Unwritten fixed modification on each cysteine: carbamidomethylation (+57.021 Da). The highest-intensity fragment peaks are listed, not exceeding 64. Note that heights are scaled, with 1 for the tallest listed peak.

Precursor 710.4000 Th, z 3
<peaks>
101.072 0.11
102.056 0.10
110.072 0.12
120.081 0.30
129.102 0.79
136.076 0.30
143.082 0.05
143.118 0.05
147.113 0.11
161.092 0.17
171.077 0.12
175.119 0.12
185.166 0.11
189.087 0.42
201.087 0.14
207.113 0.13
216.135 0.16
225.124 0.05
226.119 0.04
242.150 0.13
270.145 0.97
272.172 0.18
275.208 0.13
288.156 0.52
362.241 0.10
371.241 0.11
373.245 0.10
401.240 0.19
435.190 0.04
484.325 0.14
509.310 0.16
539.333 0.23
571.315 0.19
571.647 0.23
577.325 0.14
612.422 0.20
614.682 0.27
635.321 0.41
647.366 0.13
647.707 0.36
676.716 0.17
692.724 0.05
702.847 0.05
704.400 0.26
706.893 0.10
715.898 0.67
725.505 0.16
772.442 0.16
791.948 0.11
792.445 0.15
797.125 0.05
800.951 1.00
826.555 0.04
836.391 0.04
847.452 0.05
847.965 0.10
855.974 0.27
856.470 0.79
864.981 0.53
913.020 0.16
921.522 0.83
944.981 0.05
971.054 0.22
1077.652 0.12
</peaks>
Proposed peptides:
  TSVIQGIHTDHNTLKLVPR (confidence 99%)
Modifications: none | Share of listed intensity explained: 71% | Bond coverage: 16 of 18 | Protein's organism: Homo sapiens | Neutral mass: 2128.178 Da | Residues whose order the peaks leave open: T9-D10, H11-N12
Identified fragments: 800.951 y14²⁺, 270.145 b3-H2O, 921.522 y16²⁺, 856.470 y15-NH3²⁺, 715.898 y12²⁺, 864.981 y15²⁺, 288.156 b3, 189.087 b2, 647.707 y17³⁺, 614.682 y16³⁺, 855.974 y15-H2O²⁺, 704.400 precursor-H2O³⁺, 539.333 y9²⁺, 971.054 y17²⁺, 612.422 y5, 401.240 b4, 272.172 y2, 161.092 a2, 676.716 y18³⁺, 772.442 y13²⁺, 725.505 y6, 792.445 y14-NH3²⁺, 484.325 y4, 647.366 y11²⁺, 242.150 int IQ, 1077.652 y9, 175.119 y1, 110.072 imm H, 171.077 b2-H2O, 791.948 y14-H2O²⁺, 101.072 imm Q, 371.241 y3, 373.245 a4, 706.893 y12-H2O²⁺, 702.847 b13²⁺, 826.555 y7

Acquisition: organism=Homo sapiens. Sample details: strain: K562; material: cytoplasmic fraction; extract: total protein; method: nanoLC-MS/MS Q Exactive Plus, data-dependent; fraction: unfractionated. Proteolysis was carried out with trypsin. Fragmented using HCD.